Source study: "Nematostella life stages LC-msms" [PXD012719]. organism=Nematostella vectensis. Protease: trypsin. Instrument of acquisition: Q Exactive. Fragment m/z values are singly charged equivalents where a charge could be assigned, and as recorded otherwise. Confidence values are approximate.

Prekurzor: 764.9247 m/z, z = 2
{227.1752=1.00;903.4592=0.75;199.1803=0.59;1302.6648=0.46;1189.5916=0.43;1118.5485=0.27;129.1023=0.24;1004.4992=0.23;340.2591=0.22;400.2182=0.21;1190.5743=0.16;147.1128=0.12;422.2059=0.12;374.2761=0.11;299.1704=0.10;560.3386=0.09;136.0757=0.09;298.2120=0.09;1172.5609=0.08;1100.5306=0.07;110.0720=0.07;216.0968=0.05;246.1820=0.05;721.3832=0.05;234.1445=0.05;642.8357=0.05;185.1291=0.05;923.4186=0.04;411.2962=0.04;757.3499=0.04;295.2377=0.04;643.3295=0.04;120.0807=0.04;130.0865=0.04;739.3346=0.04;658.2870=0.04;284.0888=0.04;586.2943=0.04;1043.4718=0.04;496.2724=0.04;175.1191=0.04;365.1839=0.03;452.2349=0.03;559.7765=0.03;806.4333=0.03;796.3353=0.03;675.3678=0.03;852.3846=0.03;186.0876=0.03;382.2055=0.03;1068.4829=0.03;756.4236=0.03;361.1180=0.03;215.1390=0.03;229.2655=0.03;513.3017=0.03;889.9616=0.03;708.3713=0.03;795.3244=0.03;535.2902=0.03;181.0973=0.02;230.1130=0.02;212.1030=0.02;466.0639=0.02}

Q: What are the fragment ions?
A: 147.11 y1; 246.18 y2; 374.28 y3; 560.34 y5; 675.37 y6; 903.46 y8; 452.23 y8 2+; 1004.50 y9; 1118.55 y10; 559.78 y10 2+; 1189.59 y11; 1302.66 y12; 227.18 b2; 340.26 b3; 411.30 b4; 129.10 y1-H2O; 130.09 y1-NH3; 1100.53 y10-H2O; 1172.56 y11-NH3; 586.29 y11-H2O 2+; 642.84 y12-H2O 2+; 643.33 y12-NH3 2+; 199.18 a2; 185.13 int. IA; 186.09 int. AN; 216.10 int. NT; 298.21 int. LIA; 299.17 int. IAN; 400.22 int. IANT; 658.29 int. PMDADK

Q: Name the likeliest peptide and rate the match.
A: {"ILIANTPMDADKVK": "99%"}

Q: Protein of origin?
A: T-complex protein 1 subunit beta (NEMVEDRAFT_v1g124119, A7SMT4), residues 211 to 224 (shared; other genes: 1).

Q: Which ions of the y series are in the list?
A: y1, y2, y3, y5, y6, y8, y9, y10, y11 and y12.